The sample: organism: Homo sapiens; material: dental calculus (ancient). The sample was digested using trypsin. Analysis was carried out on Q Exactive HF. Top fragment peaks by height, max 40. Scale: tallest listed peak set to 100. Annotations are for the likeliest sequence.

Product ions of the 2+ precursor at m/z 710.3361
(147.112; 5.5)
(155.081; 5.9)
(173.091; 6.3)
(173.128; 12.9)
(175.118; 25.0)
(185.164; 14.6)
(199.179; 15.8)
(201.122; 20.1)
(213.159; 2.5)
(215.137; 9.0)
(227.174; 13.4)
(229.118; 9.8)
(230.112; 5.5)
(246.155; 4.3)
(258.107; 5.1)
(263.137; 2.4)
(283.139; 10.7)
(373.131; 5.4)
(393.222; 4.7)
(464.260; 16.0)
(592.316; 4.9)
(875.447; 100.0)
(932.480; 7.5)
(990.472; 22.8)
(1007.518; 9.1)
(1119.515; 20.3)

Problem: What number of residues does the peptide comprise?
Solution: Its length is 12 residues.

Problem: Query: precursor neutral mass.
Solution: The calculation (m/z − 1.00728) × 2 returns 1418.658 Da.

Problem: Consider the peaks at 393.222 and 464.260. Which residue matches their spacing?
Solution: Difference 71.038, in line with alanine (A) (residue mass 71.037).

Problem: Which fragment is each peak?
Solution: {"y_1+ +R": 175.118, "y_2+ +A": 246.155, "y_3+ +F": 393.222, "y_4+ +A": 464.260, "y_5+ +Q": 592.316, "y_7+ +PW": 875.447, "y_8+ +D": 990.472, "y_9+ +E": 1119.515, "b_2+ +AT": 173.091, "b_2-H2O+": 155.081, "b_3-H2O+": 283.139, "TQ internal": 230.112, "QE internal": 258.107, "QED internal": 373.131}

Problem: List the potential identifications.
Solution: ATQEDPWQAFAR [99%]

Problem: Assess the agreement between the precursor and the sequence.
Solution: Expected m/z 710.3362; deviation -0.2 ppm.

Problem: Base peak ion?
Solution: The peak at m/z 875.447 is the ion y_7+, which here means the last 7 residues (PWQAFAR), charge 1+.

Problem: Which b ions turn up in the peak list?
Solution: b2.